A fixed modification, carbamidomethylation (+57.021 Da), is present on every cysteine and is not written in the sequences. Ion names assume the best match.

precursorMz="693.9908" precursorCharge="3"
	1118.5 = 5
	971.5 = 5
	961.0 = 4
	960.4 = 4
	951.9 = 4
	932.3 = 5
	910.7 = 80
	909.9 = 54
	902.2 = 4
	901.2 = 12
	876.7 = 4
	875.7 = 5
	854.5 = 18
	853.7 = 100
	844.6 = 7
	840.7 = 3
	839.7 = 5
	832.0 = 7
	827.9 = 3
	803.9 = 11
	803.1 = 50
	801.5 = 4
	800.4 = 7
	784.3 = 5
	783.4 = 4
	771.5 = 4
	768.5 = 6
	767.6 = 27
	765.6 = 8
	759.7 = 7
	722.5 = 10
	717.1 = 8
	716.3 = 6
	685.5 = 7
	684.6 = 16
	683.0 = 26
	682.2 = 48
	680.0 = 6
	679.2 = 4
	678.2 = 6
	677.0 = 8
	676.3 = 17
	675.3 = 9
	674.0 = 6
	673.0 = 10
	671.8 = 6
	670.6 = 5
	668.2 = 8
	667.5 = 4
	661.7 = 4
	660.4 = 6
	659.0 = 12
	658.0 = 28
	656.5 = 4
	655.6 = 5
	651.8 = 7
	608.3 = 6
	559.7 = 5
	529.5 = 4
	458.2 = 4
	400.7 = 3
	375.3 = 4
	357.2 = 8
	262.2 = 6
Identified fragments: 800.4: y7 | 971.5: y9 +GN | 1118.5: y10 +F | 767.6: y14(2+) | 803.1: y15(2+) +A | 853.7: y16(2+) +T | 909.9: y17(2+) +L | 262.2: b2 +CT | 375.3: b3 +L | 901.2: y17-H2O(2+) | 357.2: b3-H2O | 801.5: y7 13C
ID: CTLTATNSIFGNPCHGTTK
Chance of being right: 0.99
Modifications: only the fixed ones
Chemical formula: C86H138N26O30S2
Calculated monoisotopic mass: 2078.9514 Da
Precursor error: -0.4 ppm
Intensity explained: 36%
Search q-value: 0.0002
Order not shown by the fragments: C1-T2, T6-I9, G11-N12, P13-K19

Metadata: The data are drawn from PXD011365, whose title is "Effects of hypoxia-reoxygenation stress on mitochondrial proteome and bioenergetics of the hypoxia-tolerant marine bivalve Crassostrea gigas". In terms of species, the sample is from Magallana gigas. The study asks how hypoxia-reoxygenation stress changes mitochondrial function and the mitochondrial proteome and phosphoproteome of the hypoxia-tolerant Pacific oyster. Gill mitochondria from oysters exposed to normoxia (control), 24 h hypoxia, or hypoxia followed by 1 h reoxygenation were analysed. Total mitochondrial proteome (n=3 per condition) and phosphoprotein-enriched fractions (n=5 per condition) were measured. Sample conditions: material: gill mitochondria; extract: phosphoprotein-enriched mitochondrial proteins. Digestion protease: trypsin. Fragment tolerance: 0.5 m/z.